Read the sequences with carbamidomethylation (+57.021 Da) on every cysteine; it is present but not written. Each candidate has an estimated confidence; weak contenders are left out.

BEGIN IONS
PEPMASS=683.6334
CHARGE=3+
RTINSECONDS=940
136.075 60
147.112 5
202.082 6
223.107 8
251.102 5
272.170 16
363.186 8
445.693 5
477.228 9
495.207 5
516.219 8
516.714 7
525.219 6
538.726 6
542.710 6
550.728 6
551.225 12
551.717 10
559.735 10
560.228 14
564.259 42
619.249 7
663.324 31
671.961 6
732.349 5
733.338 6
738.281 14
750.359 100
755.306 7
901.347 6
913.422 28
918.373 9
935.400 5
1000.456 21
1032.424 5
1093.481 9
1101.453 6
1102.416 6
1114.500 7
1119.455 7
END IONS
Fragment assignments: 147.112 (y1 +K); 363.186 (y3 +SE); 477.228 (y4 +N); 564.259 (y5 +S); 663.324 (y6 +V); 750.359 (y7 +S); 913.422 (y8 +Y); 1000.456 (y9 +S); 1114.500 (y10 +N); 935.400 (b7); 525.219 (b8++ +N); 732.349 (y7-H2O); 733.338 (y7-NH3); 755.306 (b6-NH3); 918.373 (b7-NH3); 1032.424 (b8-NH3); 516.219 (b8-H2O++); 516.714 (b8-NH3++); 1119.455 (b9-NH3); 559.735 (b9-H2O++); 560.228 (b9-NH3++); 202.082 (NS internal); 223.107 (SY-CO internal); 251.102 (SY internal); 136.075 (Y immonium)
Proposed peptides:
  QDK[+43.0058]HYGYNSYSVSNSEK: 90%
Modifications: carbamylation on K3; Chemical formula: C87H125N25O33; Precursor error: -4.3 ppm; Matched intensity: 78%; Measured neutral mass: 2047.878 Da; Order not shown by the fragments: Q1-Y7, S15-E16

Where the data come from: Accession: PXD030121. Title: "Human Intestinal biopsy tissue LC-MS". Sample from Homo sapiens. Experimental condition: material: colon biopsy tissue; clinical group: severe ulcerative colitis; treatment: none (no infliximab history). The peptides come from proteins digested with trypsin. Fragmentation by HCD; spectra measured on Orbitrap Exploris 480.